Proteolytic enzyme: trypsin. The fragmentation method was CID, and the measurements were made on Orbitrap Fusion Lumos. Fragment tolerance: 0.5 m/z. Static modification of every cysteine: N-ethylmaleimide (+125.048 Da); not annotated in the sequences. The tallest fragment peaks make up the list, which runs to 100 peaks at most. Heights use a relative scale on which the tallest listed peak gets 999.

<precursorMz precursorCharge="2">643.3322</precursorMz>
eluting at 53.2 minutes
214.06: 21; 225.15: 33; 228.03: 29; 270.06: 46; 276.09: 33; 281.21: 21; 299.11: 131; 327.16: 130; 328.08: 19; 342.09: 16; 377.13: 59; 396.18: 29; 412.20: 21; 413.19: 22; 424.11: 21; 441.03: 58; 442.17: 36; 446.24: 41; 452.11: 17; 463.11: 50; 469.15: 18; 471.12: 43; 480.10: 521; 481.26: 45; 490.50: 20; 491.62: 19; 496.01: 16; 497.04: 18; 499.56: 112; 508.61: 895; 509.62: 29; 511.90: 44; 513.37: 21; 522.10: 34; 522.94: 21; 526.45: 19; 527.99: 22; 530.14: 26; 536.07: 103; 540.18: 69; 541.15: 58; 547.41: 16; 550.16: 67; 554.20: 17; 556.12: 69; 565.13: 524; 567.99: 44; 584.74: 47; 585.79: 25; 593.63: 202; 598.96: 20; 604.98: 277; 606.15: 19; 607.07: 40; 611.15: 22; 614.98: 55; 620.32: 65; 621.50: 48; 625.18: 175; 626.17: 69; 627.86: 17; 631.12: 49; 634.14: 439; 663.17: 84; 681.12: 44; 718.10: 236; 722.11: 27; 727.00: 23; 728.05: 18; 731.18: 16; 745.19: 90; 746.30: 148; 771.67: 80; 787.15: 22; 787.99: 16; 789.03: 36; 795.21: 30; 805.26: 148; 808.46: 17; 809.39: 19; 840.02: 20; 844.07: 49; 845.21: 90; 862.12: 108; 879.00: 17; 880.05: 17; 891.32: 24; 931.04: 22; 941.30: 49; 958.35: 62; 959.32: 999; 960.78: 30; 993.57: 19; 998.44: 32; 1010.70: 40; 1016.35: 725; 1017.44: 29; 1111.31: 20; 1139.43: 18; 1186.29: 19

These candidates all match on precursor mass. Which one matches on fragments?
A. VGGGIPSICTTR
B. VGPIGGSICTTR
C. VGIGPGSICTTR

Option C, VGIGPGSICTTR. Number of matched b and y ions: 16 for A, 15 for B and 21 for C.

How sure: high, 99%
Ions assigned: 270.06 is b3, 276.09 is y2, 299.11 is a4, 327.16 is b4, 377.13 is y3, 396.18 is a5, 424.11 is b5, 463.11 is b6-H2O, 480.10 is y8(2+), 499.56 is y9-H2O(2+), 508.61 is y9(2+), 550.16 is b7-H2O, 565.13 is y10(2+), 593.63 is y11(2+), 604.98 is y4, 606.15 is y4 13C, 634.14 is prec-H2O(2+), 663.17 is b8-H2O, 681.12 is b8, 718.10 is y5, 787.15 is y6-H2O, 805.26 is y6, 845.21 is y7-NH3, 862.12 is y7, 891.32 is b9-H2O, 941.30 is y8-H2O, 959.32 is y8, 998.44 is y9-H2O, 1016.35 is y9, 1017.44 is y9 13C